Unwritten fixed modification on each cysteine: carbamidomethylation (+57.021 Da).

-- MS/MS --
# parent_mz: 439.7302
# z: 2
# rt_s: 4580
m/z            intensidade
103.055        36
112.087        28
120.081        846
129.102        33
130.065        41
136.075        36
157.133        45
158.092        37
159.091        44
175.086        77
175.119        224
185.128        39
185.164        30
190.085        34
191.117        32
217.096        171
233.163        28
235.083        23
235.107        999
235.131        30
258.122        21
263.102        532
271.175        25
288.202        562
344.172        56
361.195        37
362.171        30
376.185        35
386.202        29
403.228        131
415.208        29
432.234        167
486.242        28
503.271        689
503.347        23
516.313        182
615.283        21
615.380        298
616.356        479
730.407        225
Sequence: DFIAAWR
Confidence: secure
Other contenders: none
Formula: C42H59N11O10 | Monoisotopic mass: 877.4446 Da | Error: +1.4 ppm | Matched intensity: 67% | Cleavages seen: 5 of 6 | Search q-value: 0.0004 | Protein match: UDP-glucose 4-epimerase (AXG93_4225s1290, A0A176WTH9) | Position in protein: 312-318 | Protein's organism: Marchantia polymorpha | Neutral mass: 877.446 Da
Marked peaks:
112.087	imm(R-NH3)
120.081	imm(F)
157.133	internal-IA-CO
158.092	y1-NH3
159.091	imm(W)
175.119	y1
185.128	internal-IA
235.107	a2
258.122	internal-AW
263.102	b2
344.172	y2-NH3
361.195	y2
376.185	b3
415.208	y3-NH3
432.234	y3
486.242	y4-NH3
503.271	y4
616.356	y5

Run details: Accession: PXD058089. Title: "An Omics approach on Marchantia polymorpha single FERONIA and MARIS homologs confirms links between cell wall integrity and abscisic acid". The origin of the sample is Marchantia polymorpha. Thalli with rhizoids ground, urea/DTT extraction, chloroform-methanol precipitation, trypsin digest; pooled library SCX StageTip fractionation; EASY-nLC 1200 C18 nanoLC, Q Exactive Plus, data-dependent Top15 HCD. Recorded for this sample: run type: fraction series; material: thallus with rhizoids; pooled conditions: Tak-1, Tak-2, Mpfer-1, Mpmri-1; extract: strong cation exchange fractionation; fraction: SCX fraction 8. Protease used: trypsin. Instrument: Q Exactive Plus (fragmentation by HCD).